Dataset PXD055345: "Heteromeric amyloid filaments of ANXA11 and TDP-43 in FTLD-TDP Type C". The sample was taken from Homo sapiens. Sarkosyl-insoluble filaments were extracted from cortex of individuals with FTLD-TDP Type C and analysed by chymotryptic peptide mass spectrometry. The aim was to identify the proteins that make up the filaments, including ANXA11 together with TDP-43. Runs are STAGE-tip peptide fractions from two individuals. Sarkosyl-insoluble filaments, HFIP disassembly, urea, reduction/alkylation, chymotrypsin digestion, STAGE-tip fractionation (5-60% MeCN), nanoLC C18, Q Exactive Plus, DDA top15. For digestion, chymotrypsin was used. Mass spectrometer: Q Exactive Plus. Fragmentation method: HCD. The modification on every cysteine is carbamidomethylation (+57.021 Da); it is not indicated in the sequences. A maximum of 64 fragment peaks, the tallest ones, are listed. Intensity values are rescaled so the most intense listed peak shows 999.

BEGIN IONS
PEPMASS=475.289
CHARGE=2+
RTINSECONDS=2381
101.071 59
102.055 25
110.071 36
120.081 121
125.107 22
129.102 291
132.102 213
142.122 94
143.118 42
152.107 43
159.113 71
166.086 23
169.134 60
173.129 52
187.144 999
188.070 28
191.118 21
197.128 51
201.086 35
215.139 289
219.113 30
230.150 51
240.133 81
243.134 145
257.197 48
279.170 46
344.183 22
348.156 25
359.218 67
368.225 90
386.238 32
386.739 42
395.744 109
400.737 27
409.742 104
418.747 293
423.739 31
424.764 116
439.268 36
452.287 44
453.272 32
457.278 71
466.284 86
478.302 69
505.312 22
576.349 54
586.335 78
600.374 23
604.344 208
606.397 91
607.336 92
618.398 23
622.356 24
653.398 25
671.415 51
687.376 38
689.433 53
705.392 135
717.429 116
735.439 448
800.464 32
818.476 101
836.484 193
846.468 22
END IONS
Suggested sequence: LTKKFAEL
How sure: 95%
Bond coverage: 5 of 7; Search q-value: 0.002; Precursor neutral mass: 948.563 Da; Residues the ladder does not order: K3-F5
Peak assignments: 102.055 (imm. E) | 120.081 (imm. F) | 132.102 (y1) | 187.144 (a2) | 191.118 (internal FA-CO) | 197.128 (b2-H2O) | 201.086 (internal AE) | 215.139 (b2) | 219.113 (internal FA) | 230.150 (internal TK) | 243.134 (y2-H2O) | 257.197 (internal KK) | 348.156 (internal FAE) | 359.218 (y6-H2O++) | 368.225 (y6++) | 400.737 (b7-H2O++) | 409.742 (b7++) | 418.747 (y7++) | 466.284 (prec-H2O++) | 505.312 (internal TKKF) | 618.398 (b5) | 689.433 (b6) | 717.429 (y6-H2O) | 735.439 (y6) | 800.464 (b7-H2O) | 818.476 (b7) | 836.484 (y7)
Probable co-eluting peptide: TLEKKAFL, 2+, precursor 475.29. Ions: 279.170 (y2) | 344.183 (b3) | 478.302 (y4) | 600.374 (b5) | 606.397 (y5)